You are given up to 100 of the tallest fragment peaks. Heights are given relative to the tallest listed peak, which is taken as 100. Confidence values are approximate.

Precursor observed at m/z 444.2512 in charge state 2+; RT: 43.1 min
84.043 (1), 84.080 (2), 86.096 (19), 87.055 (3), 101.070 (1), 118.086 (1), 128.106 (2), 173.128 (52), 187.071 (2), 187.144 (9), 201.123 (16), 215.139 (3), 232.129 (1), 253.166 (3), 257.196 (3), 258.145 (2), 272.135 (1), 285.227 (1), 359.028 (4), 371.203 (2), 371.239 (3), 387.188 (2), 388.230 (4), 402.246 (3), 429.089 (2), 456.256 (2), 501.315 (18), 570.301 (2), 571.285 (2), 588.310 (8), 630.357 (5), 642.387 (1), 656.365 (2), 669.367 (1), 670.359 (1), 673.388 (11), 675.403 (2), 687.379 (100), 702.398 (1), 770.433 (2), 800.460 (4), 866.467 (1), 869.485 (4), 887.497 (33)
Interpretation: SLGEIRNV (prob. 99%)
Molecular formula: C37H66N12O13
Calculated monoisotopic mass: 886.4872 Da
Intensity explained: 78%
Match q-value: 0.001
Precursor neutral mass: 886.488 Da
Order taken from the database: none
Peak labels:
y(1) 118.086
y(2) 232.129
y(3) 388.230
y(4) 501.315
y(5) 630.357
y(6) 687.379
y(7) 800.460
b(2) 201.123
b(3) 258.145
b(4) 387.188
y(3)-NH3 371.203
y(6)-H2O 669.367
y(6)-NH3 670.359
a(2) 173.128
prec 887.497
internal GE 187.071
internal GEIR 456.256
imm. E-H2O 84.043
imm. L/I 86.096
imm. N 87.055

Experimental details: The sample analysed here came from Homo sapiens. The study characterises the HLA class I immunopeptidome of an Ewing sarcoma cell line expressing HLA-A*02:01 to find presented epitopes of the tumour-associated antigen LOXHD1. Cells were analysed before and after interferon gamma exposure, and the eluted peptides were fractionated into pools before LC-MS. HLA-I complexes from SK-N-MC/HLA-A*02:01 cells were immunoprecipitated (bb7.2 then w6/32) and acid-eluted. Peptides were fractionated on monolithic C18 RP-HPLC into pools, then analysed label-free on an Orbitrap Fusion. Sample conditions: run type: fraction series; strain: SK-N-MC expressing HLA-A*02:01; material: cells; health: Ewing sarcoma; treatment: untreated; extract: HLA class I peptides (bb7.2 immunoprecipitation); fraction: 6. The peptides were not produced by a protease digestion step. For these measurements the instrument was Orbitrap Fusion.